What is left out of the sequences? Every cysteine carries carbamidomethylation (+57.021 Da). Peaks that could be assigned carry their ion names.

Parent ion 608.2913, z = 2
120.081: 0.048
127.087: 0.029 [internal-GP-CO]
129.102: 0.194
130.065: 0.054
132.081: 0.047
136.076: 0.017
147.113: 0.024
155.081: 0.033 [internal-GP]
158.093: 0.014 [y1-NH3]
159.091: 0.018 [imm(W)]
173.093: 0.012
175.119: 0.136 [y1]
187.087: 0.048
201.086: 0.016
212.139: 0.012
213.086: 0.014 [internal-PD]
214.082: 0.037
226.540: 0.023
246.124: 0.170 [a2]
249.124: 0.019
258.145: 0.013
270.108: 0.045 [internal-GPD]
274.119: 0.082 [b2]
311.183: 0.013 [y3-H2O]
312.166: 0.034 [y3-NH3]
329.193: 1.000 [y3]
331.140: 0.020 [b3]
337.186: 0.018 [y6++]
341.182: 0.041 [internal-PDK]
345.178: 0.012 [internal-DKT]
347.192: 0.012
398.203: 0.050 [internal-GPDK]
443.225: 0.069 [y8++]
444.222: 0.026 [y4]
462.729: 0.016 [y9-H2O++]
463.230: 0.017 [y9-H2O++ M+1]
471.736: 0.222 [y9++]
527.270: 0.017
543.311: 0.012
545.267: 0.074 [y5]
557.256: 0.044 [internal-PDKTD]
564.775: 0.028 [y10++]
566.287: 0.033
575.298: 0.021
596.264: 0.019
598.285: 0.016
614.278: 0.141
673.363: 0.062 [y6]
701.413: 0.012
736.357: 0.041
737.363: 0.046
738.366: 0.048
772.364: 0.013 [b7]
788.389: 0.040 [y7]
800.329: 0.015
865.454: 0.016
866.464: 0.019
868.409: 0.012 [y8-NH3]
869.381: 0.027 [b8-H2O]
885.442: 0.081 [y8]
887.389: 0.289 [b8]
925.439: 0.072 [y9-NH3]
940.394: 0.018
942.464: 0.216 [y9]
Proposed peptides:
- SWGPDKTDPGR | 99%
Modifications: none
Molecular formula: C52H78N16O18
Mass error: +0.0 ppm
Precursor neutral mass: 1214.568 Da

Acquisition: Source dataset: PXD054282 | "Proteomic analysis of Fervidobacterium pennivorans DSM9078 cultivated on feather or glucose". The specimen is from Fervidobacterium pennivorans DSM 9078. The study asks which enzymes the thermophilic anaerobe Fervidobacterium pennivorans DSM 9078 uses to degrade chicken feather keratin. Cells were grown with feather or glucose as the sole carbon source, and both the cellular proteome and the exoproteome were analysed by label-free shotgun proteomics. Experimental condition: strain: DSM 9078; genome: CP003260. The enzyme used for digestion was trypsin. Instrument | Orbitrap Exploris 480.